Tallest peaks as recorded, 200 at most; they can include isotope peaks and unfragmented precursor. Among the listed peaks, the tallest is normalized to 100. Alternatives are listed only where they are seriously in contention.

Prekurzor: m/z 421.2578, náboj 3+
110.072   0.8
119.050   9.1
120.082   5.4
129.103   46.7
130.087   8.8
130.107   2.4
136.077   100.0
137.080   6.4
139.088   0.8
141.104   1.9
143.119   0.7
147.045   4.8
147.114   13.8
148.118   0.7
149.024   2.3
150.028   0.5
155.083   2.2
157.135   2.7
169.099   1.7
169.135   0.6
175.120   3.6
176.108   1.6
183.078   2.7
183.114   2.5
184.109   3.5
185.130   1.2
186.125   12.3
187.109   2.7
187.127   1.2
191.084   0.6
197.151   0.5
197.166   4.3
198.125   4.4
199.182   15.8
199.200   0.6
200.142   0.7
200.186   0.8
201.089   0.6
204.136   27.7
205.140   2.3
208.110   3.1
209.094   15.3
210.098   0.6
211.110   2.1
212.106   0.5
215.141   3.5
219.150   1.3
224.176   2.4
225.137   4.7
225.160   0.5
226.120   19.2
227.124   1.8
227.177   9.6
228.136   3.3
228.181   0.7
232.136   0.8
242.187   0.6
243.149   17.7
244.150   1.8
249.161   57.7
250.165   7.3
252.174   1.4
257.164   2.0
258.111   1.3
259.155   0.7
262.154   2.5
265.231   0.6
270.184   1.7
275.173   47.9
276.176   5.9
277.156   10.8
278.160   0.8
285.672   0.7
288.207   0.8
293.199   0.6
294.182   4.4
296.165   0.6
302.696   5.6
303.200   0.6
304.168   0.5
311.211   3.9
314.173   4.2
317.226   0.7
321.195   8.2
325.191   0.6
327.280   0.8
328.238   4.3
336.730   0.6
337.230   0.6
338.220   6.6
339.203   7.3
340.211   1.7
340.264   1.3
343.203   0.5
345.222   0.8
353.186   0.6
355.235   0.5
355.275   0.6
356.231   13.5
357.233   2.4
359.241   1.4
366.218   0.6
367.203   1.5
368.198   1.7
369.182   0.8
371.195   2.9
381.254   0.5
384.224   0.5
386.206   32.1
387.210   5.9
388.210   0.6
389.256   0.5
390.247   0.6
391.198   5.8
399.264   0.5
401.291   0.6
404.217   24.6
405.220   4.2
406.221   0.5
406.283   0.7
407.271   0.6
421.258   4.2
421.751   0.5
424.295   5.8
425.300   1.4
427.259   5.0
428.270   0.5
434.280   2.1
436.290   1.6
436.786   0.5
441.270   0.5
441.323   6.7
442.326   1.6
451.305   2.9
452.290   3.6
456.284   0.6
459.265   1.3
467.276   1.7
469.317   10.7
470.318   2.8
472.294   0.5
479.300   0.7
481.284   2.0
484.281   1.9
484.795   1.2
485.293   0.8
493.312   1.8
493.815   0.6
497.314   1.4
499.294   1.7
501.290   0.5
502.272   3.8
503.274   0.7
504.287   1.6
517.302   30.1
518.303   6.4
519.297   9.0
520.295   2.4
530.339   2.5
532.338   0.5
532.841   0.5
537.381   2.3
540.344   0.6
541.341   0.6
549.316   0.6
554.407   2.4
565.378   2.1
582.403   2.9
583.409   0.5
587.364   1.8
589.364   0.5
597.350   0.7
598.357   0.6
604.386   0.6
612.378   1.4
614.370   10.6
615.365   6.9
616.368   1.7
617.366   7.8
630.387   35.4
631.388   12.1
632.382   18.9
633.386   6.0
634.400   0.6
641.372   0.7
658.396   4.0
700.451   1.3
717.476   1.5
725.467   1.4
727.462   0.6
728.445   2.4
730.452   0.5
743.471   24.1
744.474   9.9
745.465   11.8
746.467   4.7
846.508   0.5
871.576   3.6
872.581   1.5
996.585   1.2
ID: YLNKILIEAGK
Estimated probability: 0.99
Cleavages seen: 9 of 10 | Protein match: Chloride channel CLIC-like protein 1 (CLCC1, Q96S66) | Location: 100-110 | Species: Homo sapiens | Order not shown by the fragments: Y1-L2
What each peak is: 147.114 y1, 204.136 y2, 275.173 y3, 404.217 y4, 517.302 y5, 259.155 y5^2, 630.387 y6, 743.471 y7, 871.576 y8, 436.290 y8^2, 493.312 y9^2, 277.156 b2, 391.198 b3, 519.297 b4, 632.382 b5, 745.465 b6, 129.103 y1-H2O, 130.087 y1-NH3, 186.125 y2-H2O, 187.109 y2-NH3, 257.164 y3-H2O, 386.206 y4-H2O, 499.294 y5-H2O, 612.378 y6-H2O, 725.467 y7-H2O, 484.795 y9-NH3^2, 501.290 b4-H2O, 502.272 b4-NH3, 614.370 b5-H2O, 727.462 b6-H2O, 728.445 b6-NH3, 249.161 a2, 604.386 a5, 717.476 a6, 421.258 precursor^3, 631.388 precursor^2, 183.078 internal-EA-H2O, 199.182 internal-IL-CO, 200.142 internal-LN-CO, 201.089 internal-EA, 227.177 internal-IL, 228.136 internal-LN, 242.187 internal-KI, 243.149 internal-NK, 258.111 internal-EAG, 296.165 internal-IEA-H2O, 314.173 internal-IEA, 340.264 internal-ILI, 355.275 internal-KIL, 356.231 internal-LNK, 371.195 internal-IEAG, 427.259 internal-LIEA, 469.317 internal-LNKI, 136.077 immonium Y, 130.107 y1-H2O+i, 137.080 immonium Y+i, 148.118 y1+i, 187.127 y2-H2O+i, 200.186 internal-IL-CO+i, 205.140 y2+i, 228.181 internal-IL+i, 244.150 internal-NK+i, 250.165 a2+i, 276.176 y3+i, 278.160 b2+i, 357.233 internal-LNK+i, 387.210 y4-H2O+i, 388.210 y4-H2O+2i, 405.220 y4+i, 406.221 y4+2i, 470.318 internal-LNKI+i, 485.293 y9-NH3^2+i, 493.815 y9^2+i, 503.274 b4-NH3+i, 518.303 y5+i, 633.386 b5+i, 744.474 y7+i, 746.467 b6+i, 872.581 y8+i

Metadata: Sample organism: Homo sapiens. The enzyme used for digestion was trypsin. Spectra were acquired by HCD fragmentation.